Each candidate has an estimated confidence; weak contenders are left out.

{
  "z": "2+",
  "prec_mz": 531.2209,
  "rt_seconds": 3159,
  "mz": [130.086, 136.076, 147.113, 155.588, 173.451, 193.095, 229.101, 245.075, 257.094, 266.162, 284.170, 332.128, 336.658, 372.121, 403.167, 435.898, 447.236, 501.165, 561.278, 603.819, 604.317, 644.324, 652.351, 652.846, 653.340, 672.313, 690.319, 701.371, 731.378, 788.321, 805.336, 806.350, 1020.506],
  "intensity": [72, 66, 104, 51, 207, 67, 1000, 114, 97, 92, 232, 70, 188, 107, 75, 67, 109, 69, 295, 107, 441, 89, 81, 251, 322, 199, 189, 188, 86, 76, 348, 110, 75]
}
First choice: C[Pyro-carbamidomethyl]LDENYHK [leaning, 75%]; else anything else [doubtful, 25%]
Fragment annotation: a2 (229.101); y6 (805.336); y4 (561.278); y2 (284.170); y5-H2O (672.313); y5 (690.319); y5-H2O++ (336.658); internal-DE (245.075); y3 (447.236); b3 (372.121); y1 (147.113); b2 (257.094); y2-H2O (266.162); y6-NH3 (788.321); y1-NH3 (130.086); b4 (501.165); imm. Y (136.076)

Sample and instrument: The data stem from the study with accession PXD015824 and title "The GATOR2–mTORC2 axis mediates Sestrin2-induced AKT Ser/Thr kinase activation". The specimen is from Homo sapiens. Recorded for this sample: strain: HepG2; material: cell lysate; extract: anti-Flag pull-down; time: 24 h after adenovirus. Cleaved with trypsin. Peptides were fragmented with HCD and the spectra were recorded on Orbitrap Fusion.